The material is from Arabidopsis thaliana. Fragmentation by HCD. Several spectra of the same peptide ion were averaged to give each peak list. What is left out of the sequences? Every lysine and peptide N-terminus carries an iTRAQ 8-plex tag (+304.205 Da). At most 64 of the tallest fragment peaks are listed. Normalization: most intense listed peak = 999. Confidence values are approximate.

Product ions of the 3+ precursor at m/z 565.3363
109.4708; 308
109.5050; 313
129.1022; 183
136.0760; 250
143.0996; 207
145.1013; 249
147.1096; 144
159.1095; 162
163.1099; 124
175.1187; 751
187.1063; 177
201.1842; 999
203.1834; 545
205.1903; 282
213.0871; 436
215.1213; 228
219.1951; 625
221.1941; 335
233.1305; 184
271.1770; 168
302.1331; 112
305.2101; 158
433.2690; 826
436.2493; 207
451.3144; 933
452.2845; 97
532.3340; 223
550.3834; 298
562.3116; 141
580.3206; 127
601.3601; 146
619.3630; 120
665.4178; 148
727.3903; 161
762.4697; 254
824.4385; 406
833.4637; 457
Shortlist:
1. QVSVDVPDVK 99%
Modified residues: only the fixed ones; Calculated mass: 1692.9872 Da; Matched intensity: 32%; Cleavages seen: 8 of 9
Explained peaks: 451.3144 = y1, 550.3834 = y2, 665.4178 = y3, 762.4697 = y4, 433.2690 = b1, 532.3340 = b2, 619.3630 = b3, 833.4637 = b5, 601.3601 = b3-H2O, 302.1331 = int. SVD, 305.2101 = tag ion